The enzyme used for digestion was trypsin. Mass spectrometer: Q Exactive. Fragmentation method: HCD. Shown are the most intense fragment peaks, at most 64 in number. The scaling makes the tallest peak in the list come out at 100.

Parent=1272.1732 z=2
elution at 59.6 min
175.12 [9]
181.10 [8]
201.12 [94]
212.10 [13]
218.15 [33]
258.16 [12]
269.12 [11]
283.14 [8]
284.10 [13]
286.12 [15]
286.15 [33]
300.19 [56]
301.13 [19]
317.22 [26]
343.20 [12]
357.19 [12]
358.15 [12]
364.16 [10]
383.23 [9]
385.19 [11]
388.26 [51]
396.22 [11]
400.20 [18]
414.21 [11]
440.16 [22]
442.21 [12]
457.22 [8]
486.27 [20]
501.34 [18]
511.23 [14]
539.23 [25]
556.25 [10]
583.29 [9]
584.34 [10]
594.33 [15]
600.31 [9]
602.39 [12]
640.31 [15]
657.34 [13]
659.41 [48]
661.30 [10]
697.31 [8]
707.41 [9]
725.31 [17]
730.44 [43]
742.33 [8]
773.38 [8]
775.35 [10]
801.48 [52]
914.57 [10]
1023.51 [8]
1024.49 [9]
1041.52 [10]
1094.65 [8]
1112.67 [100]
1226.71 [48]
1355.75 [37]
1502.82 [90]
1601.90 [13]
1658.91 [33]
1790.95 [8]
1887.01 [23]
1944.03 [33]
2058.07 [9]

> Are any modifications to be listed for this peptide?
No, none to report.

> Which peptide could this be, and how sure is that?
TVVWNGPMGVFENPTLAAGTIAVAK
Probability: 99%

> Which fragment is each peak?
218.15: y2
317.22: y3
388.26: y4
501.34: y5
602.39: y6
659.41: y7
730.44: y8
801.48: y9
914.57: y10
1112.67: y12
1226.71: y13
1355.75: y14
1502.82: y15
1601.90: y16
1658.91: y17
1887.01: y19
1944.03: y20
2058.07: y21
201.12: b2
300.19: b3
486.27: b4
600.31: b5
657.34: b6
1041.52: b10
1094.65: y12-H2O
583.29: b5-NH3
640.31: b6-NH3
1023.51: b10-H2O
1024.49: b10-NH3
212.10: int NP
258.16: int VW-CO
269.12: int NGP
286.12: int GPM
286.15: int VW
301.13: int WN
343.20: int AGTI
358.15: int WNG
383.23: int PTLA
385.19: int PMGV
400.20: int VWN
457.22: int VWNG
661.30: int PMGVFE